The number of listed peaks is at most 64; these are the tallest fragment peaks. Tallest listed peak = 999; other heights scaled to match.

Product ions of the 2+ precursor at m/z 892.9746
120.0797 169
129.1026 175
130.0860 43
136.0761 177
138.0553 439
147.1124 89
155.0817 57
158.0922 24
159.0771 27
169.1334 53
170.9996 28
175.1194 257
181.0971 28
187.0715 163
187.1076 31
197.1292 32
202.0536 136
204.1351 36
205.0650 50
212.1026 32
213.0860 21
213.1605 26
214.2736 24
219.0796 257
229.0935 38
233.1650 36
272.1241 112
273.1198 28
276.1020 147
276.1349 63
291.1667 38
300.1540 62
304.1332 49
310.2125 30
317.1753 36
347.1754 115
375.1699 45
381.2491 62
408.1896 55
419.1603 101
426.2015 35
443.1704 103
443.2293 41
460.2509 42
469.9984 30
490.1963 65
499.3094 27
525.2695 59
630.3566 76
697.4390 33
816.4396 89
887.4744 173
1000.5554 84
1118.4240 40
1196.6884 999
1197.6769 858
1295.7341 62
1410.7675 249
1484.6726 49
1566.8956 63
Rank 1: AM(+15.99)GVDVPVLAWGIGIDR
Chance of being right: 99%
Mods: oxidation on M2
Calculated monoisotopic mass: 1783.9291 Da
Intensity explained: 53%
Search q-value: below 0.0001
Protein: phenylalanine--tRNA ligase (pheS, A0A0B7GVG9)
Position in protein: 473-489
Identified fragments: 175.1194 -> y1+, 460.2509 -> y4+, 630.3566 -> y6+, 816.4396 -> y7+, 887.4744 -> y8+, 1000.5554 -> y9+, 1196.6884 -> y11+, 1295.7341 -> y12+, 1410.7675 -> y13+, 219.0796 -> b2+, 276.1020 -> b3+, 375.1699 -> b4+, 490.1963 -> b5+, 158.0922 -> y1-NH3+, 273.1198 -> y2-NH3+, 443.2293 -> y4-NH3+, 155.0817 -> b2-CH4SO+, 212.1026 -> b3-CH4SO+, 426.2015 -> b5-CH4SO+, 525.2695 -> b6-CH4SO+, 347.1754 -> a4+, 169.1334 -> int VP-CO, 197.1292 -> int VP, 205.0650 -> int M(+15.99)G, 213.1605 -> int VL, 272.1241 -> int GVD, 304.1332 -> int M(+15.99)GV, 310.2125 -> int PVL, 381.2491 -> int PVLA, 419.1603 -> int M(+15.99)GVD

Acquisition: Conditions of this sample: material: cell pellet. Peptides were generated by digestion with trypsin. The instrument used was Q Exactive.